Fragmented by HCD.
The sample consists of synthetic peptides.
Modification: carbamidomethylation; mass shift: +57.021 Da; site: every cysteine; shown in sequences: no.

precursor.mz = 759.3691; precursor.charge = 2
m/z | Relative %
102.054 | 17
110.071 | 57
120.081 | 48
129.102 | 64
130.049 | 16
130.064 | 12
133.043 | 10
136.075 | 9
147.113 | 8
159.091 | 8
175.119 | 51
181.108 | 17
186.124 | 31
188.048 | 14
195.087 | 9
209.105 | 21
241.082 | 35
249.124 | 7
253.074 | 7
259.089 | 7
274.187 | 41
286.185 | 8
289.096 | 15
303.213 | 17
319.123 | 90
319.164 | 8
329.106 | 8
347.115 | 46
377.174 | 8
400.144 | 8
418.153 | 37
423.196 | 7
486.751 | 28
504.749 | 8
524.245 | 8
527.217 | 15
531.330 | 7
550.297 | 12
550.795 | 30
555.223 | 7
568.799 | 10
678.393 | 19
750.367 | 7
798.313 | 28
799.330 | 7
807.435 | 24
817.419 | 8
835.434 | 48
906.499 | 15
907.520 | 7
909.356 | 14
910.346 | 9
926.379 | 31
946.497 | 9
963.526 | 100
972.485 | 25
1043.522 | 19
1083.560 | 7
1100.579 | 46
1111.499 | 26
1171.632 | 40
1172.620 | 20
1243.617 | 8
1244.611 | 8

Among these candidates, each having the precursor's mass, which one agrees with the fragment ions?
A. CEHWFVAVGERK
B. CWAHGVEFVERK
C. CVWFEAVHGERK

The answer is B, CWAHGVEFVERK. Match counts for b and y ions: 2 for A, 13 for B and 2 for C.

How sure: 0.99
Assignments: 102.054 imm E, 110.071 imm H, 120.081 imm F, 129.102 y1-H2O, 133.043 a1, 147.113 y1, 159.091 imm W, 181.108 int. AH-CO, 195.087 int. HG, 209.105 int. AH, 286.185 y2-NH3, 303.213 y2, 319.123 a2, 329.106 b2-H2O, 347.115 b2, 400.144 b3-H2O, 418.153 b3, 423.196 int. HGVE, 527.217 a4, 531.330 y4, 550.795 y9++, 555.223 b4, 678.393 y5, 750.367 parent-H2O++, 807.435 y6, 906.499 y7, 946.497 y8-NH3, 963.526 y8, 1083.560 y9-NH3, 1100.579 y9, 1171.632 y10